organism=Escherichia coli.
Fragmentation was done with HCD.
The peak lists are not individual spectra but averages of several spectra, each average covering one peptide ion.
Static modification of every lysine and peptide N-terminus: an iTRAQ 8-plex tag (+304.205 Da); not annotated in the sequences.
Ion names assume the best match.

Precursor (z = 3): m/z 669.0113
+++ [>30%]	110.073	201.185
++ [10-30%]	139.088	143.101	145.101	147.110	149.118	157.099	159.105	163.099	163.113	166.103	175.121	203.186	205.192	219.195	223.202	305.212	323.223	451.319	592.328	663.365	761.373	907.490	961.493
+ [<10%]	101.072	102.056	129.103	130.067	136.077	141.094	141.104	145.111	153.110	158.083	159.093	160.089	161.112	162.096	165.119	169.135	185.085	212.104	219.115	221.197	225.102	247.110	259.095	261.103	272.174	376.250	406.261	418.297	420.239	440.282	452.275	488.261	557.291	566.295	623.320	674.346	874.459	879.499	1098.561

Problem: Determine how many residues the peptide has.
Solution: The peptide has 15 residues.

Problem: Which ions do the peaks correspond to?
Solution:
101.07	Imm-Q
110.07	Imm-H
159.09	Imm-W
175.12	y1
305.21	whole tag
406.26	b1
488.26	y4
557.29	b8-H2O^2
566.30	b8^2
592.33	b3
623.32	y10^2
663.37	b4
674.35	y5
761.37	y6
874.46	y7
879.50	a6
907.49	b6
961.49	y8
1098.56	y9

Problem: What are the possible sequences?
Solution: {"TADAPFHSLSWGQQR": 0.99}

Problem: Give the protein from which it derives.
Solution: ABC transporter ATP-binding protein ModF (modF, P31060), residues 394 to 408.

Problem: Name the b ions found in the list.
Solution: b1, b3, b4, b6 and b8.

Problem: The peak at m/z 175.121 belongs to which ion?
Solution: m/z 175.121, ion y1, the last residue (R), charge 1+.